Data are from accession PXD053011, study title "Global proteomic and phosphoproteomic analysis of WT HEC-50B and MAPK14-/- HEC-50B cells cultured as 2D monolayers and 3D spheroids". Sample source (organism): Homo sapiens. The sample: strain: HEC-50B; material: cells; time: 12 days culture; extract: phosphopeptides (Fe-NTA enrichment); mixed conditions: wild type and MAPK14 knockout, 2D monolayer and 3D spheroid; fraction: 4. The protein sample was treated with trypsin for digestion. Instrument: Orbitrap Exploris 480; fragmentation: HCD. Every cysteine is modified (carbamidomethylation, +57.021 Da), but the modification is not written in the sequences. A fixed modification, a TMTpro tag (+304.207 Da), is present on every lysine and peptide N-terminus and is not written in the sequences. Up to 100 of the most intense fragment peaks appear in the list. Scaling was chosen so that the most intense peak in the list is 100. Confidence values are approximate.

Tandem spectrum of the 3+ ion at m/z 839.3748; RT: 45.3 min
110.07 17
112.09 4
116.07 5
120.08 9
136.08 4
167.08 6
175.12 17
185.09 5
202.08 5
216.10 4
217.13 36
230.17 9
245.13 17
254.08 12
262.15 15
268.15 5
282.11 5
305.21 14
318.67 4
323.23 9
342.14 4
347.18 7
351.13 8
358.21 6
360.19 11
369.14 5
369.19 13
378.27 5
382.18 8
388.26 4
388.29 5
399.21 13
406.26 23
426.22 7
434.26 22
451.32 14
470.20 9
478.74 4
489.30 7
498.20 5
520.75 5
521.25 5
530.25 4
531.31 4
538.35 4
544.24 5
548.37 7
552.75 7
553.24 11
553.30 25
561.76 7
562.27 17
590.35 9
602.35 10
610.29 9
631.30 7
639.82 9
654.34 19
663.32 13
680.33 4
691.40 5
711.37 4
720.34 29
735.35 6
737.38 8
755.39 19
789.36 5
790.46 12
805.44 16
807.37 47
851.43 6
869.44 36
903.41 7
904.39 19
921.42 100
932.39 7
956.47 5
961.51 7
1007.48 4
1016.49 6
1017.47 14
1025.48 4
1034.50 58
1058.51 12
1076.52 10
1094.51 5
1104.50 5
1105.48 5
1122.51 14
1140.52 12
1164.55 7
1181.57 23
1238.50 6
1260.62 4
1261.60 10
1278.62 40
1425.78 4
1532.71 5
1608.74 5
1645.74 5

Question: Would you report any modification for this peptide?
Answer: Yes. Reportable: oxidation on M2 and phosphorylation on S7.

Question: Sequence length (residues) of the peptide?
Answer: 19 residues in total.

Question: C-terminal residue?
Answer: R, arginine.

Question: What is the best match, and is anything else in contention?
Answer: TM(ox)TTNSS(ph)DPFLNSGTYHSR [98%]

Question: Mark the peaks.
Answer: y_1 175.12 | y_2 262.15 | y_3 399.21 | y_4 562.27 | y_5 663.32 | y_6 720.34 | y_7 807.37 | y_8 921.42 | y_9 1034.50 | y_10 1181.57 | y_11 1278.62 | y_11^2+ 639.82 | b_1 406.26 | b_2 553.30 | b_3 654.34 | b_4 755.39 | b_5 869.44 | b_6 956.47 | b_8 1238.50 | y_3-17 382.18 | y_7-18 789.36 | y_8-18 903.41 | y_8-17 904.39 | y_9-18 1016.49 | y_9-17 1017.47 | y_10-17 1164.55 | y_11-18 1260.62 | y_11-17 1261.60 | y_11-17^2+ 631.30 | b_2-64 489.30 | b_3-64 590.35 | b_4-64 691.40 | b_4-18 737.38 | b_5-64 805.44 | b_5-18 851.43 | b_7-98 1025.48 | b_8-98 1140.52 | b_12-64 1645.74 | b_18-98^2+ 1122.51 | a_1 378.27 | internal-NS 202.08 | internal-TN 216.10 | internal-PF-28 217.13 | internal-PF 245.13 | internal-PFL 358.21 | imm H 110.07 | imm R-17 112.09 | imm F 120.08 | imm Y 136.08 | intact tag 305.21

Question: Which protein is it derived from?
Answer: Transcriptional coactivator YAP1 (YAP1, P46937), residues 376 to 394.

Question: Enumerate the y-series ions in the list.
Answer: y1, y2, y3, y4, y5, y6, y7, y8, y9, y10 and y11.

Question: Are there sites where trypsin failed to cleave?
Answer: Missed sites: 0.